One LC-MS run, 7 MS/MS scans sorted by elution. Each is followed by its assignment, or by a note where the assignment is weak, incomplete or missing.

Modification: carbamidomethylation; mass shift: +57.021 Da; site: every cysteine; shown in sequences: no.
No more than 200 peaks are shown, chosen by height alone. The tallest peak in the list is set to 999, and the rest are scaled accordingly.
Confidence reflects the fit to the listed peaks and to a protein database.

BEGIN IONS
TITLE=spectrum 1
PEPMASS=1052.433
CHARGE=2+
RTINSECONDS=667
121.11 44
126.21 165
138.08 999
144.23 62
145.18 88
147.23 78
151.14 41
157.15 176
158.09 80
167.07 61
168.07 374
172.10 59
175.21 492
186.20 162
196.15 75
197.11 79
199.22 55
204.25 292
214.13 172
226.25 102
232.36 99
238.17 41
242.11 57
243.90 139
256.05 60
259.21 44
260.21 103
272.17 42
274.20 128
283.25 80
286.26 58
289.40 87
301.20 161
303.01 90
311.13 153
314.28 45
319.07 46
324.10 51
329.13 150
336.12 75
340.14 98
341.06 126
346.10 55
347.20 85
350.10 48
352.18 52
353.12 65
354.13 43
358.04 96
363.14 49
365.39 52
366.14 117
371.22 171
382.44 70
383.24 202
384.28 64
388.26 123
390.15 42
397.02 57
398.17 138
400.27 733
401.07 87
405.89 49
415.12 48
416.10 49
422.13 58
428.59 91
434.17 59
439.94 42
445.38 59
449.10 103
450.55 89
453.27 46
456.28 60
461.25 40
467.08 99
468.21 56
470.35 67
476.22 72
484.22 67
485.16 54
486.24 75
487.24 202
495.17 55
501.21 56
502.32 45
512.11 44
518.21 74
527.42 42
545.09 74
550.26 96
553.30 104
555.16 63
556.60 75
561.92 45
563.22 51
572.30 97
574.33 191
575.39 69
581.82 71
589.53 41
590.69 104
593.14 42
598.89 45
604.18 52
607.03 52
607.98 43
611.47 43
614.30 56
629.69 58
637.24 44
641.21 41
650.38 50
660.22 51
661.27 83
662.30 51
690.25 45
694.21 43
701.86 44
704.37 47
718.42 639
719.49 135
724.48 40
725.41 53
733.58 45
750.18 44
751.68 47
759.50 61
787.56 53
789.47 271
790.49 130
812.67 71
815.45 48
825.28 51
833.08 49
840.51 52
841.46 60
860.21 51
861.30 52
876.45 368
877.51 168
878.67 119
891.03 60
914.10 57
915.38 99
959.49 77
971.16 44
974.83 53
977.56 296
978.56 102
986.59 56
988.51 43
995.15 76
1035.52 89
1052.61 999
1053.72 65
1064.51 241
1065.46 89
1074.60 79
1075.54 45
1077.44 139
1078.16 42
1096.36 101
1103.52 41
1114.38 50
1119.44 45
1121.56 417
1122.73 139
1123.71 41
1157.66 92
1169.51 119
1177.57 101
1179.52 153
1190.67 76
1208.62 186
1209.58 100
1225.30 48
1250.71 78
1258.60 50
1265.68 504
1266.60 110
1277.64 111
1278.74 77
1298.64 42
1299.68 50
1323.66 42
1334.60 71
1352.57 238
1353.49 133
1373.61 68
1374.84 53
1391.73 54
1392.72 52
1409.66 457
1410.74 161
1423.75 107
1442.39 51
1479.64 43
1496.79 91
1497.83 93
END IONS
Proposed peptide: SSGN[+0.9840]SSSSGSGSGSTSAGSSSPGAR - strong, 90%
Peak annotations: 157.15 (y1-H2O or b2-H2O); 175.21 (y1); 204.25 (a3); 214.13 (b3-H2O); 329.13 (b4-H2O); 347.20 (b4); 383.24 (y4-NH3); 384.28 (y4-NH3+i); 400.27 (y4); 416.10 (b5-H2O); 434.17 (b5); 487.24 (y5); 574.33 (y6); 575.39 (y6+i); 661.27 (y7); 718.42 (y8); 719.49 (y8+i); 789.47 (y9); 790.49 (y9+i); 876.45 (y10); 877.51 (y10+i); 959.49 (y11-H2O); 977.56 (y11); 978.56 (y11+i); 1064.51 (y12); 1065.46 (y12+i); 1103.52 (y13-H2O); 1121.56 (y13); 1122.73 (y13+i); 1190.67 (y14-H2O); 1208.62 (y14); 1209.58 (y14+i); 1265.68 (y15); 1266.60 (y15+i); 1334.60 (y16-H2O); 1352.57 (y16); 1353.49 (y16+i); 1391.73 (y17-H2O); 1409.66 (y17); 1410.74 (y17+i); 1479.64 (y18-NH3); 1496.79 (y18); 1497.83 (y18+i)

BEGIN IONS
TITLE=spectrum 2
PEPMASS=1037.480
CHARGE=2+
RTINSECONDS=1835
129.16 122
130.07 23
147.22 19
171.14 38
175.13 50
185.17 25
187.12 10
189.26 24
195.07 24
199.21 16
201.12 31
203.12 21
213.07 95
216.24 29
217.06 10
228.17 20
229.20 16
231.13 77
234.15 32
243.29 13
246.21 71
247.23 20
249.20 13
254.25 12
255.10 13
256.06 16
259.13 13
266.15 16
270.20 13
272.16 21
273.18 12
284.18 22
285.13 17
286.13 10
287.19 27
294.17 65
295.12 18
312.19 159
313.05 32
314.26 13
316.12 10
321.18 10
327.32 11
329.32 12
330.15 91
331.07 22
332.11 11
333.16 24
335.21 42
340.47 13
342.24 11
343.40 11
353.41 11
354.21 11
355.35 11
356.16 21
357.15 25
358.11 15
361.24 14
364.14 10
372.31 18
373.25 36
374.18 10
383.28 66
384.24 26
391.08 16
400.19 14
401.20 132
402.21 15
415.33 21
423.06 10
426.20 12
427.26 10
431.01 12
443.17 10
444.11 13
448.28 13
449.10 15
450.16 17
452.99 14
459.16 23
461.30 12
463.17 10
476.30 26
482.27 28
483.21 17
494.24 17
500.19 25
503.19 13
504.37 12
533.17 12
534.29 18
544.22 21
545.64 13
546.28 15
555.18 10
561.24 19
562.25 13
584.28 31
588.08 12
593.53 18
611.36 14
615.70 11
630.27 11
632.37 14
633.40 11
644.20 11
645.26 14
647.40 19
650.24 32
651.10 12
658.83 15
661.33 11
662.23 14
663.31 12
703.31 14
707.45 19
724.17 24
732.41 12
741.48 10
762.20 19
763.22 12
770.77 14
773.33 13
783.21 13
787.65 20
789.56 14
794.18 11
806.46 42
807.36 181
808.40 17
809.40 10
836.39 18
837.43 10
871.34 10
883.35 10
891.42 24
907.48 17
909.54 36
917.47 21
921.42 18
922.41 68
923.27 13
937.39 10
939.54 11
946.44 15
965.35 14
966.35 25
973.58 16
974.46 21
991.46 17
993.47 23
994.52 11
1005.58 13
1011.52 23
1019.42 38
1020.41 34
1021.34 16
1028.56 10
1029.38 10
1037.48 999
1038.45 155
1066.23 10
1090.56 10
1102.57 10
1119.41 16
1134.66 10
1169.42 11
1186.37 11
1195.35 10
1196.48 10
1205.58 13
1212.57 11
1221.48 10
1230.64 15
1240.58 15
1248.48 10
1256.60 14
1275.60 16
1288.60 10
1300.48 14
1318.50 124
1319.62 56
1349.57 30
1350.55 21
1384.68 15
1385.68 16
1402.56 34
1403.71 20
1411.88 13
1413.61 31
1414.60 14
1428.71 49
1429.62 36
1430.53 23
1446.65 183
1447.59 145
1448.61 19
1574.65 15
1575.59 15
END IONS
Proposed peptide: ETVAVKPTENNEEEFTSK with a sodium ion in place of a proton (+21.982 Da) (unlocalised) - strong, 90%
Peak annotations: 129.16 (y1-H2O); 147.22 (y1); 203.12 (a2); 213.07 (b2-H2O); 231.13 (b2); 234.15 (y2); 312.19 (b3-H2O); 330.15 (b3); 335.21 (y3); 373.25 (a4); 383.28 (b4-H2O); 401.20 (b4); 402.21 (b4+i); 500.19 (b5); 707.45 (b7-H2O); 762.20 (y6); 891.42 (y7); 922.41 (y16^2); 1005.58 (y8); 1119.41 (y9); 1248.48 (y10); 1349.57 (y11); 1350.55 (y11+i); 1446.65 (y12); 1447.59 (y12+i)

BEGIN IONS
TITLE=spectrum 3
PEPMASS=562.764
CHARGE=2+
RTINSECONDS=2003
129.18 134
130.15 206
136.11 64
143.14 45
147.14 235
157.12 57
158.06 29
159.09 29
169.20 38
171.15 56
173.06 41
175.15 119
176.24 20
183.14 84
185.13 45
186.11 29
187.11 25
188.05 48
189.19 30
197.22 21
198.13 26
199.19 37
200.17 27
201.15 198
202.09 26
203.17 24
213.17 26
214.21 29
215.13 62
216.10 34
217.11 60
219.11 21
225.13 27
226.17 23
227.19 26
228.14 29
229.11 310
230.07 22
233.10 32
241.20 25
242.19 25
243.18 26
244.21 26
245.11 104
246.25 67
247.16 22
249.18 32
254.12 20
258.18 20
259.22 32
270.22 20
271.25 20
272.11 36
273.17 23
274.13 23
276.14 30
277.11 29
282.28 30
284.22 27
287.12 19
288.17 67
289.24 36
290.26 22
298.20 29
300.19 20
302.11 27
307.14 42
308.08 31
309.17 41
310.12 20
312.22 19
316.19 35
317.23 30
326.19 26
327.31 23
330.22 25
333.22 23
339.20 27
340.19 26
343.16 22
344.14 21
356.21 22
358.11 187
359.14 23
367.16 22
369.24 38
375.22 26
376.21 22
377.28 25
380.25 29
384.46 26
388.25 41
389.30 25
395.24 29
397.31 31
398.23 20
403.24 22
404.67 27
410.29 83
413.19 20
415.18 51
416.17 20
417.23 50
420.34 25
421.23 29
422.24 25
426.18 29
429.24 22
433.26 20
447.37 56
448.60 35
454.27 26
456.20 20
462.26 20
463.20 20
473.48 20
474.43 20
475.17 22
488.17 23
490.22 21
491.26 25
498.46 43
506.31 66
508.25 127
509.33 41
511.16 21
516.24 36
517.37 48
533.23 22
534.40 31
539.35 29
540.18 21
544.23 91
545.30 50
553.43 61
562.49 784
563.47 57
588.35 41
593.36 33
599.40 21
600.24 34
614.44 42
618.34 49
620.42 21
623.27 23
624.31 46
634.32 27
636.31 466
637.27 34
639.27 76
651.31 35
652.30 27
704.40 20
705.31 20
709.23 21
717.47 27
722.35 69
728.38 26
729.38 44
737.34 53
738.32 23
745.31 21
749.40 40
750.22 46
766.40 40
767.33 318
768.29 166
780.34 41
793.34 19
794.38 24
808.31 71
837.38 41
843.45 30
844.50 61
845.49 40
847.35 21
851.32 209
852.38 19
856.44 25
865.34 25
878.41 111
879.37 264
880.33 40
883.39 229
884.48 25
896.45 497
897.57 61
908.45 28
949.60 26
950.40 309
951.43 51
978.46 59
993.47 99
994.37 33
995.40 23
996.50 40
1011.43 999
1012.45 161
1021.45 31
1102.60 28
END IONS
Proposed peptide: no reliable match

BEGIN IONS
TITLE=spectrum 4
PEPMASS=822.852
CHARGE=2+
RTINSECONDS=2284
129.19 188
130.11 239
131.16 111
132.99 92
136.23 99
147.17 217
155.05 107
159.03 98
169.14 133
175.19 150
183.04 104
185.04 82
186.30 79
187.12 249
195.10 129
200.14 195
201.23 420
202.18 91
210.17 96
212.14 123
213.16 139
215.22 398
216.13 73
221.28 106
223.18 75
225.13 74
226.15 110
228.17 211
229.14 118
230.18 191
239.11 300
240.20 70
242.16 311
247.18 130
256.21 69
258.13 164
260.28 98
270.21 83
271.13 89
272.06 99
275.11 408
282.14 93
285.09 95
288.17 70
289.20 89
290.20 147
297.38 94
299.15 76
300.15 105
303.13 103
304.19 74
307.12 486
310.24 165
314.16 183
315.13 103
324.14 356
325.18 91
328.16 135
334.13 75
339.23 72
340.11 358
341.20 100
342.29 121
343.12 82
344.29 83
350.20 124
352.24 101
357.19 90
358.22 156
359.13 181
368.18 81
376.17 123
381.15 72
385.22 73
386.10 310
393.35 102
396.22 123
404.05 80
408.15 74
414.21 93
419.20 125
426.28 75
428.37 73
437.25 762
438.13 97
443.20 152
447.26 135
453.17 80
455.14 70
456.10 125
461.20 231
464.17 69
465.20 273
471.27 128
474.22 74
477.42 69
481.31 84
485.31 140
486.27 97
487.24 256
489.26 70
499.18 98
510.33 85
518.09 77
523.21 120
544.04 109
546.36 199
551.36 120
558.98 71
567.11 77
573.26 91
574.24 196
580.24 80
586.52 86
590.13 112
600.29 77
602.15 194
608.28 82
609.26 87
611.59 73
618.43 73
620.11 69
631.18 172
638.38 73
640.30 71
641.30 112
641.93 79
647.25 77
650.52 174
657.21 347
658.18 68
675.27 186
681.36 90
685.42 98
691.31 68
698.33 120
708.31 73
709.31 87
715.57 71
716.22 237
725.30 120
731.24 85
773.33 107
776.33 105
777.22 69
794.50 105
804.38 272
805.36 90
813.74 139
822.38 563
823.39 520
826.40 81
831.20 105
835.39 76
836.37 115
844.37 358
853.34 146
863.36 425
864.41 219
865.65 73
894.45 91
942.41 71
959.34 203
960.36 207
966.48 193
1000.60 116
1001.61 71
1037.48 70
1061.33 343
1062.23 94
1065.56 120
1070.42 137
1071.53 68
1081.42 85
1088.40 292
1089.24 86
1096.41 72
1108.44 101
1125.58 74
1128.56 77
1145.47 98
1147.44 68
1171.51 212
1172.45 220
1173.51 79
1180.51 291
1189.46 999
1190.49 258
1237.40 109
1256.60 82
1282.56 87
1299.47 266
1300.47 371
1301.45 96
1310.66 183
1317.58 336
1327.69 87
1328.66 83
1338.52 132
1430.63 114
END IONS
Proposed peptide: VDIQTEDLEDGTCK plus a sodium ion in place of a proton (+21.982 Da), site not determined - strong, 90%
Peak annotations: 130.11 (y1-NH3); 147.17 (y1); 187.12 (a2); 215.22 (b2); 300.15 (a3); 307.12 (y2); 310.24 (b3-H2O); 328.16 (b3); 408.15 (y3); 428.37 (a4); 465.20 (y4); 580.24 (y5); 731.24 (y6); 773.33 (y13^2 or a7); 844.37 (y7); 942.41 (y8-NH3); 959.34 (y8); 1037.48 (a9); 1065.56 (b9); 1070.42 (y9-H2O); 1071.53 (y9-H2O+i); 1088.40 (y9); 1089.24 (y9+i); 1172.45 (y10-NH3); 1173.51 (y10-NH3+i); 1180.51 (b10); 1189.46 (y10); 1190.49 (y10+i); 1299.47 (y11-H2O); 1300.47 (y11-NH3); 1301.45 (y11-NH3+i); 1317.58 (y11); 1338.52 (b12); 1430.63 (y12)

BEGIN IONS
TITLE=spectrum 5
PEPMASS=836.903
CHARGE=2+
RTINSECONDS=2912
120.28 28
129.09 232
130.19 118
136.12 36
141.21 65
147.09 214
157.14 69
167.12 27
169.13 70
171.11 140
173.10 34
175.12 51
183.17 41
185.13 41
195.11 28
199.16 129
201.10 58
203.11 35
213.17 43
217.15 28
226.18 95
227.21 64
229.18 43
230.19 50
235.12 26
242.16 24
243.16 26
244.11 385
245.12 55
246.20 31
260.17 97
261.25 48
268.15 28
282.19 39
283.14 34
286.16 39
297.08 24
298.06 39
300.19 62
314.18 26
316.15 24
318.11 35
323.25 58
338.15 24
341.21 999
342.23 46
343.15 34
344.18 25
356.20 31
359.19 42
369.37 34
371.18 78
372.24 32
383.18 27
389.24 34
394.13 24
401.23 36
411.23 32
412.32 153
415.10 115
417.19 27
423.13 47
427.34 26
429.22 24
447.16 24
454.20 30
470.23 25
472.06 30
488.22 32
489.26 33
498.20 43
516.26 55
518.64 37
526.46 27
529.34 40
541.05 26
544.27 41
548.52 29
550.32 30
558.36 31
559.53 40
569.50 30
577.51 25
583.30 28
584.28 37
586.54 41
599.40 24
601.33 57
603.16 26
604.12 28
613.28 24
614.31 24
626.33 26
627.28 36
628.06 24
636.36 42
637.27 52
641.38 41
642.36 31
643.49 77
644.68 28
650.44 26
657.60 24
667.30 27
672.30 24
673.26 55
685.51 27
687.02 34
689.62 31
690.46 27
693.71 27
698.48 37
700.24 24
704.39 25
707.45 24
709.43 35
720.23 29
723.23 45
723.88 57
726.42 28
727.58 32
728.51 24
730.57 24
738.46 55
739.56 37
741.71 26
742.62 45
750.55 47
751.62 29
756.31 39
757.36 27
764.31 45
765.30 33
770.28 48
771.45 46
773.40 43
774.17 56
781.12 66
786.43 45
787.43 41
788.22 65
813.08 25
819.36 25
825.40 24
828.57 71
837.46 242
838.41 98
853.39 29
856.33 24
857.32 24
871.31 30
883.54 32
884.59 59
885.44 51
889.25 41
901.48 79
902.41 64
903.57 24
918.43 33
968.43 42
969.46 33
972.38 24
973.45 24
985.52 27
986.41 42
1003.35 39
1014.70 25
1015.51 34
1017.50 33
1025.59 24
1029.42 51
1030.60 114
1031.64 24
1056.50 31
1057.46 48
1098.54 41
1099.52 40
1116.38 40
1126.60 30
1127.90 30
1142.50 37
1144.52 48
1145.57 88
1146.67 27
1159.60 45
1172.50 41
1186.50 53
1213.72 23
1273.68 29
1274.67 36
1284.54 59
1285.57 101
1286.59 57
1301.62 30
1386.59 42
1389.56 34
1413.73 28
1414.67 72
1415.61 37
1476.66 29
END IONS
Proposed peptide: IDGDKDGFVTVDELK, carrying a sodium ion in place of a proton (+21.982 Da) at an undetermined site - strong, 90%
Peak annotations: 129.09 (y1-H2O); 147.09 (y1); 201.10 (a2); 229.18 (b2); 260.17 (y2); 268.15 (b3-H2O); 286.16 (b3); 383.18 (b4-H2O); 389.24 (y3); 401.23 (b4); 529.34 (b5); 626.33 (b6-H2O); 627.28 (b6-NH3); 726.42 (y6); 825.40 (y7); 1030.60 (b10-H2O); 1031.64 (b10-H2O+i); 1144.52 (y10); 1284.54 (b12)

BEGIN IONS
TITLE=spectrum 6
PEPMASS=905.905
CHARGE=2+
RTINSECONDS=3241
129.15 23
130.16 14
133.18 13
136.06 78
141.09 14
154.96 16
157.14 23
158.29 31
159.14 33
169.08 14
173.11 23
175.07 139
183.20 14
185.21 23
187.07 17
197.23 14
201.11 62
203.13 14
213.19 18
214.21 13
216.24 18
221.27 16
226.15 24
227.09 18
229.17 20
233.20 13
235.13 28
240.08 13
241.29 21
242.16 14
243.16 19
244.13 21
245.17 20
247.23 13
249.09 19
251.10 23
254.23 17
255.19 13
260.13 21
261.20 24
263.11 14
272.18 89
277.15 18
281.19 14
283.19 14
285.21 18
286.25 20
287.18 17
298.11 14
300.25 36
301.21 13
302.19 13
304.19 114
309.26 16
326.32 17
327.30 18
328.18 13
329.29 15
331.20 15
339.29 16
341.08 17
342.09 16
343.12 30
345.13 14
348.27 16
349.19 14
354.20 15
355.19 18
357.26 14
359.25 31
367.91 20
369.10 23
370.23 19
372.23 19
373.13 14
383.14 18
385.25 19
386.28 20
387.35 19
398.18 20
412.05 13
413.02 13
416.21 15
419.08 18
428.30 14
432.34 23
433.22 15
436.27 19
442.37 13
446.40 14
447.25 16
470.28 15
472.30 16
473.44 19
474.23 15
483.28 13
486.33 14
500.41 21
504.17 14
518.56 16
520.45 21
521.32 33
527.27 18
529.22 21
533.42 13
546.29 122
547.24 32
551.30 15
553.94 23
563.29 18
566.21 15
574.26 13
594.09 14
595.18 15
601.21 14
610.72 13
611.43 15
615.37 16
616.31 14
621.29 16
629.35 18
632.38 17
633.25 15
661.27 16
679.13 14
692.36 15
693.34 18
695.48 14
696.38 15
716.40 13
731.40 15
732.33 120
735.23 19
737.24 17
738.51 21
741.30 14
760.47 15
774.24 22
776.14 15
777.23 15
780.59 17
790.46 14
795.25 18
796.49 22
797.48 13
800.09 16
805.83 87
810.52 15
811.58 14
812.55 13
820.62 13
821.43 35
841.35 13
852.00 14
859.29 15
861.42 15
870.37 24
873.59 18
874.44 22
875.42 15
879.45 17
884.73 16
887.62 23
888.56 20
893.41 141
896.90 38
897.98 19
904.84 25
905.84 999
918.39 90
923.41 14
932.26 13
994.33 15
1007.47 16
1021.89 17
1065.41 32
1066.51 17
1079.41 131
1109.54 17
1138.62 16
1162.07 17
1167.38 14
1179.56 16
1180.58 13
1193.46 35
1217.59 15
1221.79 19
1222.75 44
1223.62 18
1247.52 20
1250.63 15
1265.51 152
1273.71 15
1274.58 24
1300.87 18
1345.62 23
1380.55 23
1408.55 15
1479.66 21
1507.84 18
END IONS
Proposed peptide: no confident match

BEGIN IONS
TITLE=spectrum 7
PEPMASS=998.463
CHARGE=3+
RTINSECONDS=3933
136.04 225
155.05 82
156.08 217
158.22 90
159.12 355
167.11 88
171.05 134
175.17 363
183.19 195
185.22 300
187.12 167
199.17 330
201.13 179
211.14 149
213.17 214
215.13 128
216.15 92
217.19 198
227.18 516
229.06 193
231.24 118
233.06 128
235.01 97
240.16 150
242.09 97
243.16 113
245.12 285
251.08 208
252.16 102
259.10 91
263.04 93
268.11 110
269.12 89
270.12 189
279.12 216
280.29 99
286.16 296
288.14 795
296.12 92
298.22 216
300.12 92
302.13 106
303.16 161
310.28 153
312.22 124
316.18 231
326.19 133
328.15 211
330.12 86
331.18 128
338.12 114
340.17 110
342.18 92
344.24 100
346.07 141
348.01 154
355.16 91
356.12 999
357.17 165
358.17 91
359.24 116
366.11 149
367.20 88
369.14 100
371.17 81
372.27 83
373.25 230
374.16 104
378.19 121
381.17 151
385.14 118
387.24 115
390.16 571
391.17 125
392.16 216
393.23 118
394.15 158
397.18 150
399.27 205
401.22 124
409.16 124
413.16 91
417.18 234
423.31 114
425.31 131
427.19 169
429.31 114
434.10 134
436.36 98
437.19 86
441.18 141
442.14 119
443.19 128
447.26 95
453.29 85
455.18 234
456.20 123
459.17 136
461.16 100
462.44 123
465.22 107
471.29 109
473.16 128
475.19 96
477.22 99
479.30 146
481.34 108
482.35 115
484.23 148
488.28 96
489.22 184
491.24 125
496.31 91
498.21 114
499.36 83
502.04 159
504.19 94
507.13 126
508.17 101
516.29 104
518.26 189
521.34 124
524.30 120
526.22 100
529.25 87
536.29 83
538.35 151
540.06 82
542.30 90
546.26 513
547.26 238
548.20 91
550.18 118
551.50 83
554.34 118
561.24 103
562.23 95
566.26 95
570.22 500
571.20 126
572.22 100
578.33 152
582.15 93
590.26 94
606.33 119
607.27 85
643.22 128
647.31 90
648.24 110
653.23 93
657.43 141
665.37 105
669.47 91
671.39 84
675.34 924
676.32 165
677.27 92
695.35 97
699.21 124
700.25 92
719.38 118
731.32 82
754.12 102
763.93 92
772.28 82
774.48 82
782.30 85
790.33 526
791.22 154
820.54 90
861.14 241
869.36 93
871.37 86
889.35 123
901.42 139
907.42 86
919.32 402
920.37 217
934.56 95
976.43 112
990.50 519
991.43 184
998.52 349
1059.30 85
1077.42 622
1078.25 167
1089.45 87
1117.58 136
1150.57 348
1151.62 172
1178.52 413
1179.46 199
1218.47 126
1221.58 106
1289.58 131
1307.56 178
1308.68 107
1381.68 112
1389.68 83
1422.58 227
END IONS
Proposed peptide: VLDN[+0.9840]YLTSPLPEEVDETSAEDEGVSQR - very strong, 98%
Peak annotations: 136.04 (immonium Y); 175.17 (y1); 185.22 (a2); 213.17 (b2); 300.12 (a3); 303.16 (y2); 328.15 (b3); 390.16 (y3); 391.17 (y3+i); 443.19 (b4); 489.22 (y4); 546.26 (y5); 547.26 (y5+i); 606.33 (b5); 675.34 (y6); 676.32 (y6+i); 719.38 (b6); 790.33 (y7); 791.22 (y7+i); 889.35 (b8-H2O); 907.42 (b8); 919.32 (y8); 920.37 (y8+i); 990.50 (y9); 991.43 (y9+i); 1077.42 (y10); 1078.25 (y10+i); 1117.58 (b10); 1178.52 (y11); 1179.46 (y11+i); 1307.56 (y12); 1308.68 (y12+i); 1422.58 (y13)

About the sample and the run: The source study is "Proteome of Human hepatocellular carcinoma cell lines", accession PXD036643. Sample from Homo sapiens. The sample: run type: fraction series; strain: HCCLM3; material: cultured cells; health: hepatocellular carcinoma; medium: DMEM with 10% fetal bovine serum; extract: whole-cell lysate tryptic peptides, high-pH reversed-phase fractionated; fraction: 1. Protease for the digest: trypsin. Mass spectrometer: Q Exactive HF. Fragmentation method: HCD. Fragment m/z values are accurate only to about 0.5.